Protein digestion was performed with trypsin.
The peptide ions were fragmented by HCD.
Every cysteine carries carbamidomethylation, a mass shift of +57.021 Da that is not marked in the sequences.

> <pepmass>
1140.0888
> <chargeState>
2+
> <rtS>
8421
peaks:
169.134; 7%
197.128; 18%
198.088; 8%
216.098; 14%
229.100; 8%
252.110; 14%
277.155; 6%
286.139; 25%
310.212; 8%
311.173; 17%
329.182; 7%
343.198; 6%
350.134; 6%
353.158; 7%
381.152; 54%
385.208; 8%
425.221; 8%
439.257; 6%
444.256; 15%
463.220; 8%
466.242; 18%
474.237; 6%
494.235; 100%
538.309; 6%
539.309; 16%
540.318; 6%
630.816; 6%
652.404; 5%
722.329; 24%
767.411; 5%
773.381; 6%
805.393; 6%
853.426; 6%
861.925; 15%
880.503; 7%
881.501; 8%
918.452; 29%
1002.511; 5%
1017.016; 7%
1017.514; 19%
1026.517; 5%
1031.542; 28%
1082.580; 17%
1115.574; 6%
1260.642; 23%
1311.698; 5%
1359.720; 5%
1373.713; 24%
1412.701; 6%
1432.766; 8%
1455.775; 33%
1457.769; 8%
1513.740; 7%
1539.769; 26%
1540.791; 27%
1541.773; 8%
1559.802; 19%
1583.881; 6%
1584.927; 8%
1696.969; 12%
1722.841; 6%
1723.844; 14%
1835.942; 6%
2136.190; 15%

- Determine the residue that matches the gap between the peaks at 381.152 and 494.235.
  With a residue mass of 113.084, leucine or isoleucine (L/I) matches the gap of 113.083.

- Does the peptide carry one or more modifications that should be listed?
  No, none to report.

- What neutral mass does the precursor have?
  Computed: 2278.163 Da. Method: (m/z − 1.00728) × 2.

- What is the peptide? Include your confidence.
  GGHEIPMPVITQIGEYLNTIP
Match probability: 99%
Alternatives: none found

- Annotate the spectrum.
  494.235 = b5+, 381.152 = b4+, 918.452 = b9+, 1031.542 = b10+, 722.329 = b7+, 1373.713 = b13+, 1260.642 = b12+, 1017.514 = b19-NH3++, 1559.802 = b15+, 197.128 = int PV, 466.242 = a5+, 1082.580 = b20++, 311.173 = int LNT-H2O, 539.309 = y5-H2O+, 861.925 = b16++, 216.098 = int NT, 252.110 = b3+, 310.212 = int PVI, 1541.773 = b15-H2O+, 198.088 = int NT-H2O, 463.220 = int IGEY, 229.100 = int PM, 425.221 = int PMPV, 329.182 = int LNT, 353.158 = a4+, 169.134 = int PV-CO, 1017.016 = b19-H2O++, 1722.841 = b16+, 1835.942 = b17+, 277.155 = int YL, 350.134 = int GEY, 853.426 = b16-NH3++, 538.309 = int PMPVI, 343.198 = int ITQ, 630.816 = b12++, 652.404 = int PVITQI, 1002.511 = y9-NH3+

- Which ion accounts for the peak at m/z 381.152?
  At m/z 381.152 the ion is b4+, which denotes the first 4 residues (GGHE), charge 1+.

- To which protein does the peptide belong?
  Serine esterase, putative (estA, Q6MIF3, Bdellovibrio bacteriovorus), residues 206 to 226.

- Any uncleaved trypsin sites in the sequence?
  No missed cleavages.